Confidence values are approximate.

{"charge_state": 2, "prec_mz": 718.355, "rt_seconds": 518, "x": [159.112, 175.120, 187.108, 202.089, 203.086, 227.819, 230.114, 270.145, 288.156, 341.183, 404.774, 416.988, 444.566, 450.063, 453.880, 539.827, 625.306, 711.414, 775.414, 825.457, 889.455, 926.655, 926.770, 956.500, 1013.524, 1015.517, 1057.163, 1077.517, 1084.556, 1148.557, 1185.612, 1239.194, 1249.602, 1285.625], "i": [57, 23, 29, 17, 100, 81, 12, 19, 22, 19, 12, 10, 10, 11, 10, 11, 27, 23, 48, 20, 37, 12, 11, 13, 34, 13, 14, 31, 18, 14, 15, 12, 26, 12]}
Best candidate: SVTAGMNPM[Oxidation]DLKR 99%
Theoretical neutral mass: 1434.6959 Da; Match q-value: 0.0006; Precursor neutral mass: 1434.695 Da; Order not fixed by the main ion series: S1-V2, G5-M6, P8-K12
Ions assigned:
  159.112 a2
  175.120 y1
  187.108 b2
  230.114 int TAG
  270.145 b3-H2O
  288.156 b3
  341.183 b4-H2O
  625.306 y11^2
  711.414 y6-CH4SO
  775.414 y6
  825.457 y7-CH4SO
  889.455 y7
  956.500 y8-CH4SO
  1013.524 y9-CH4SO
  1077.517 y9
  1084.556 y10-CH4SO
  1148.557 y10
  1185.612 y11-CH4SO
  1249.602 y11

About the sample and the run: The proteins were cleaved with trypsin. For these measurements the instrument was Orbitrap Exploris 240.